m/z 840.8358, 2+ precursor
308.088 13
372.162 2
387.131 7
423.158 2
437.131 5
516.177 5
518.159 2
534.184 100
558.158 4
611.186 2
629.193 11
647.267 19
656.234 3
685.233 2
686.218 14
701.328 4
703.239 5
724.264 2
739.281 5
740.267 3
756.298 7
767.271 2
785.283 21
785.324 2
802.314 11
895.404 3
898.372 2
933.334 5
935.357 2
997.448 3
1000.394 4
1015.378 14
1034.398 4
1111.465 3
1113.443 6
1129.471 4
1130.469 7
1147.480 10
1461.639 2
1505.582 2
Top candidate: QQC[+57.0215]NDGVMTLPEC[+57.0215]E
Confidence in the match: highly likely, 90%
Runners-up: -
Mods: carbamidomethylation on C3 and carbamidomethylation on C13 | Calculated mass: 1679.6589 Da | Intensity explained: 71% | Backbone bonds with an ion: 6 of 13 | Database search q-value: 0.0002 | Observed mass: 1679.657 Da
Peaks accounted for:
  308.088 y2
  387.131 int(PEC[+57.0215])
  437.131 y3
  516.177 y4-18
  534.184 y4
  629.193 b5-17
  647.267 y5
  685.233 b6-18
  686.218 b6-17
  703.239 b6
  785.283 b7-17
  802.314 b7
  1034.398 b9
  1129.471 b10-18
  1147.480 b10

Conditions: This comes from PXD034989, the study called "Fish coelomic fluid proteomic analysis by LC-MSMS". The proteins had been digested by trypsin. MS used: timsTOF Pro.